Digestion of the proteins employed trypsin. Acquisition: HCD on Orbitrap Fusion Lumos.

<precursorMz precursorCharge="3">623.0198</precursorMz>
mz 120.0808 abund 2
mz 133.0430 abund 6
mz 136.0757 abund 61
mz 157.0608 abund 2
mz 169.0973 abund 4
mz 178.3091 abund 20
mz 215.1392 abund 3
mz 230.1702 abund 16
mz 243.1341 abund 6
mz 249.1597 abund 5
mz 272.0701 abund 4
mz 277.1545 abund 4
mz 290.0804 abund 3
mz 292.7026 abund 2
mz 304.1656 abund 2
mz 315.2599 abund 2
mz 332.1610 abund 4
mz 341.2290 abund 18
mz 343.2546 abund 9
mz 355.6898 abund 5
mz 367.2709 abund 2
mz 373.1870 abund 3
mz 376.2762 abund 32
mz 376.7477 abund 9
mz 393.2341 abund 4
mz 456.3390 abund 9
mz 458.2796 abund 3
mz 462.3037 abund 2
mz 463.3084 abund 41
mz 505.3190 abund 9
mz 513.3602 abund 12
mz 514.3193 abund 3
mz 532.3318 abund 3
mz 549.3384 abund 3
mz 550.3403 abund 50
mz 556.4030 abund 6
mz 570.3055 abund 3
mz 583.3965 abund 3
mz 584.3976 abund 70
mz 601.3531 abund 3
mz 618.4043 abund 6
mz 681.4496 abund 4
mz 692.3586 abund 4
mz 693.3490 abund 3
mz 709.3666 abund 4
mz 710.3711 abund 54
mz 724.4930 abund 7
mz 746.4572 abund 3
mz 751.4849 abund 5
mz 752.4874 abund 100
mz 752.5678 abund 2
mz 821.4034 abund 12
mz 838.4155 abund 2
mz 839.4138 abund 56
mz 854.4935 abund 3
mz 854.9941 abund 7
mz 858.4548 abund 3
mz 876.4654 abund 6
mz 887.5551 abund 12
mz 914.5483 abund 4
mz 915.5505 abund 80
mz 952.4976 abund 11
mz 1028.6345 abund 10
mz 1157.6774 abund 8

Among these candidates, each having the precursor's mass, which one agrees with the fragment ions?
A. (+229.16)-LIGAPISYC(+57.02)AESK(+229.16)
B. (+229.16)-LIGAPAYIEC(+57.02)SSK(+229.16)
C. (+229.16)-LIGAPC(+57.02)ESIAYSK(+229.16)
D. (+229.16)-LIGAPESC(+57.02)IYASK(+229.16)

B, i.e. (+229.16)-LIGAPAYIEC(+57.02)SSK(+229.16).

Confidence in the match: 99%
Matched peaks: y1+ 376.2762; y2+ 463.3084; y3+ 550.3403; y4+ 710.3711; y4++ 355.6898; y5+ 839.4138; y6+ 952.4976; b1+ 343.2546; b2+ 456.3390; b3+ 513.3602; b4+ 584.3976; b5+ 681.4496; b6+ 752.4874; b7+ 915.5505; b8+ 1028.6345; b9+ 1157.6774; y3-H2O+ 532.3318; y4-H2O+ 692.3586; y4-NH3+ 693.3490; y5-H2O+ 821.4034; a1+ 315.2599; a4+ 556.4030; a6+ 724.4930; a7+ 887.5551; int. AP 169.0973; int. IE-CO 215.1392; int. IE 243.1341; int. YI-CO 249.1597; int. EC(+57.02)-H2O 272.0701; int. YI 277.1545; int. EC(+57.02) 290.0804; int. PAY 332.1610; imm C(cam) 133.0430; imm Y 136.0757; tag ion 230.1702